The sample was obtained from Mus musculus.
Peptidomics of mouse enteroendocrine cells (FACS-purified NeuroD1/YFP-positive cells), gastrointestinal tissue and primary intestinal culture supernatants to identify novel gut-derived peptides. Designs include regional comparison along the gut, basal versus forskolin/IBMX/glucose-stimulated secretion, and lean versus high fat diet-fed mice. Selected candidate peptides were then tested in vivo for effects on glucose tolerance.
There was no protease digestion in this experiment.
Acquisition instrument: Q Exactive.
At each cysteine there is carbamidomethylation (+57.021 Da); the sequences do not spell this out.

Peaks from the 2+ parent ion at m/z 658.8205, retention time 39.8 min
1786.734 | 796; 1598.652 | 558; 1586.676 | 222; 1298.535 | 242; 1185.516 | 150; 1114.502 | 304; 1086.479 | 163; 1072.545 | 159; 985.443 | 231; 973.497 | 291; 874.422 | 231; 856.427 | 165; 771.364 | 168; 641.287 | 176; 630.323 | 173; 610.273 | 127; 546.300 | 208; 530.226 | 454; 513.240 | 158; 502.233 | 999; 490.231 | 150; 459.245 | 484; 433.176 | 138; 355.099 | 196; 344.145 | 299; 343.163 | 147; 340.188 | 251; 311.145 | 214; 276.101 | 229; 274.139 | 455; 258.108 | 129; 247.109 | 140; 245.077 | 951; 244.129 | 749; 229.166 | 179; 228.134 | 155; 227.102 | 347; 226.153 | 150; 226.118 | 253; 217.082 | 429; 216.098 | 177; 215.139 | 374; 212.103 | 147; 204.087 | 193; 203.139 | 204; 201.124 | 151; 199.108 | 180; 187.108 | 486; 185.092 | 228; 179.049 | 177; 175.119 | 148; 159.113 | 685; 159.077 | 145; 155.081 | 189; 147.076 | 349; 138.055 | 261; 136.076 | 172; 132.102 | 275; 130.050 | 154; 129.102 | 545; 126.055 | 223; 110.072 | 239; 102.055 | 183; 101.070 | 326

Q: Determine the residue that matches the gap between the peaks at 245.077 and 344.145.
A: The peaks are 99.068 apart, matching valine (V) with residue mass 99.068.

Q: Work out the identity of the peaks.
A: 132.102 y(1), 203.139 y(2), 874.422 y(7), 973.497 y(8), 1072.545 y(9), 245.077 b(2), 344.145 b(3), 856.427 b(7), 985.443 b(8), 1114.502 b(9), 1185.516 b(10), 217.082 a(2), 101.070 immonium Q, 102.055 immonium E

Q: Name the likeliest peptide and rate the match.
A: DEVVQREEEAI (99%)

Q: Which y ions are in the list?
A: y1, y2, y7, y8 and y9.